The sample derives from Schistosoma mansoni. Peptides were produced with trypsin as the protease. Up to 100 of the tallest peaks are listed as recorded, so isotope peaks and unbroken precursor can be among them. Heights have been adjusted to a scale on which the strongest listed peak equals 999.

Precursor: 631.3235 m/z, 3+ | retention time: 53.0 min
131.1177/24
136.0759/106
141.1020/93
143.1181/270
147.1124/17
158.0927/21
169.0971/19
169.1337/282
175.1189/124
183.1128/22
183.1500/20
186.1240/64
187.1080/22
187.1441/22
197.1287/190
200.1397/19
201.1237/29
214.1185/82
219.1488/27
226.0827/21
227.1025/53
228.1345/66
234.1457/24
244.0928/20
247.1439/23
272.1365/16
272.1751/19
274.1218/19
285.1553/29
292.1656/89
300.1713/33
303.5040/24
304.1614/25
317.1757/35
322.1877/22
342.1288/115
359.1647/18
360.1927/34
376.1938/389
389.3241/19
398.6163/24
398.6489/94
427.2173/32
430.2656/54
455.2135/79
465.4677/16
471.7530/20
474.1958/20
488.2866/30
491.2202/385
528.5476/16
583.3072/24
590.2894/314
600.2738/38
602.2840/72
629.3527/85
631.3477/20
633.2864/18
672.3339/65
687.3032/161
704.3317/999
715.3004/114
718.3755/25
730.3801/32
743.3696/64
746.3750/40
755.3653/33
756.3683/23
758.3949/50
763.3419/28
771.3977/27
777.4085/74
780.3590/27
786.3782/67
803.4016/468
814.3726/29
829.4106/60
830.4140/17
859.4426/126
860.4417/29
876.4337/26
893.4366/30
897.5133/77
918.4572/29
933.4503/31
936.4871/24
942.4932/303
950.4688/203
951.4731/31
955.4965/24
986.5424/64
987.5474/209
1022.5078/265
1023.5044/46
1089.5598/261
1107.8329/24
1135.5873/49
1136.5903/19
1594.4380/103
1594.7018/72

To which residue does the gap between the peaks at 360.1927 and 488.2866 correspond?
Spacing 128.0939 -> lysine (K), residue mass 128.0950.

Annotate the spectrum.
y1 +R 175.1189; y3 +SN 376.1938; y4 +D 491.2202; y5 +V 590.2894; y6 +N 704.3317; y7 +V 803.4016; y8 +F 950.4688; b2 +PV 197.1287; b3 +Y 360.1927; b4 +K 488.2866; b7 +PED 829.4106; b8 +L 942.4932; b8^2 471.7530; b9 +F 1089.5598; y1-NH3 158.0927; y2-NH3 272.1365; y3-NH3 359.1647; y4-NH3 474.1958; y6-NH3 687.3032; y7-NH3 786.3782; y8-NH3 933.4503; a2 169.1337; internal-VN-CO 186.1240; internal-VN 214.1185; internal-FV-CO 219.1488; internal-PE 227.1025; internal-FV 247.1439; internal-YK 292.1656; internal-PED 342.1288; internal-PEDL 455.2135; internal-PEDLF 602.2840; imm. Y 136.0759; b7 M+1 830.4140; y8 M+1 951.4731

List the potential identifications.
PVYKPEDLFVNVDSNR (secure, 99%)

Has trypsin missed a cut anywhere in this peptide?
None present.

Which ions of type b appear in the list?
b2, b3, b4, b7, b8 and b9.